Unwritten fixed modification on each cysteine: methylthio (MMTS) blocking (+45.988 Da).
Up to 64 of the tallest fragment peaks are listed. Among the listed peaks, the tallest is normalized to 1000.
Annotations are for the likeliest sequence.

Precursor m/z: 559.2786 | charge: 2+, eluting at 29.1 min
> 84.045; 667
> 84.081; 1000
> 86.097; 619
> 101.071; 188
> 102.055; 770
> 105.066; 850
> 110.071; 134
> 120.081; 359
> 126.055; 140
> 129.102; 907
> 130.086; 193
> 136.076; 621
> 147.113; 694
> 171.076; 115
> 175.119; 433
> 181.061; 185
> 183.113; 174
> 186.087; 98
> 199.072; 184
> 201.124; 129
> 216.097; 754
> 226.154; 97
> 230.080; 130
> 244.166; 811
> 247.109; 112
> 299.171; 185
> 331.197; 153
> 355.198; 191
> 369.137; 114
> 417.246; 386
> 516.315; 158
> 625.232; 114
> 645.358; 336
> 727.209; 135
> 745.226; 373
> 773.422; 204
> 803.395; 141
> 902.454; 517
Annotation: 175.12 -> y1 +R, 417.25 -> y3 +LE, 516.32 -> y4 +V, 645.36 -> y5 +E, 773.42 -> y6 +Q, 902.45 -> y7 +E, 216.10 -> b2 +SQ, 199.07 -> b2-NH3, 84.05 -> imm(E-H2O), 86.10 -> imm(L/I), 101.07 -> imm(Q), 102.06 -> imm(E)
ID: SQEQEVLER
Match probability: 99%
Modified residues: none | Formula: C45H76N14O19 | Share of listed intensity explained: 39% | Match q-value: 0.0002 | From protein: Apoptotic chromatin condensation inducer in the nucleus (ACIN1, Q9UKV3) | Protein positions: 328-336 | Species: Homo sapiens | Order not shown by the fragments: S1-Q2, L7-E8

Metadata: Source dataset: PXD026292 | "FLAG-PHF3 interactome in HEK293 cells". Species of origin: Homo sapiens. Sample conditions: strain: HEK293T; material: cells (anti-FLAG immunoprecipitate); time: 48 h after transfection; extract: glycine eluate, trypsin digest. Cleaved with trypsin. Instrument: Q Exactive, HCD.